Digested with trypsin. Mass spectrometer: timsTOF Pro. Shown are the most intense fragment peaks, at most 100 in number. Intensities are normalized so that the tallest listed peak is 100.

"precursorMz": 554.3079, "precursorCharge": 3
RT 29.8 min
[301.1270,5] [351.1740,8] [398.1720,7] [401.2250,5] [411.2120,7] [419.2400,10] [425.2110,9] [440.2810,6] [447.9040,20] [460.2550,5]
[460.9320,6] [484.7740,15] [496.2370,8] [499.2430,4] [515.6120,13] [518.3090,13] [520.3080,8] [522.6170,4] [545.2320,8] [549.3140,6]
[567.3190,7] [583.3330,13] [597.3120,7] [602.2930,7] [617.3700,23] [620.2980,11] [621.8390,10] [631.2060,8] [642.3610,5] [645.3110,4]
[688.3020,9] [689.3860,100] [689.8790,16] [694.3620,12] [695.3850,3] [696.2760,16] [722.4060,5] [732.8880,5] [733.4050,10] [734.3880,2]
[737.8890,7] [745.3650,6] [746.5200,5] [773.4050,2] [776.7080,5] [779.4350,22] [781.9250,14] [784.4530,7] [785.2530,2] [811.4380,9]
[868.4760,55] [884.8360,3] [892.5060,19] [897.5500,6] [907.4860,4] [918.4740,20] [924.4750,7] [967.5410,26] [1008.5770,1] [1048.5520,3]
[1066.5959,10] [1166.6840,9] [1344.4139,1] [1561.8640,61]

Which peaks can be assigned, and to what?
419.24 → y3 +PFR
518.31 → y4 +V
617.37 → y5 +V
868.48 → y8 +GGH
967.54 → y9 +V
1066.60 → y10 +V
689.39 → y13++ +PDV
732.89 → y14++ +S
1561.86 → y15 +P
496.24 → b5
907.49 → b10
621.84 → b13++ +HVV
401.23 → y3-H2O
351.17 → int(VGGH)

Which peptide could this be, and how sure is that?
VPSPDVVVGGHVVPFR (99%)

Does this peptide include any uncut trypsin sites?
None were missed.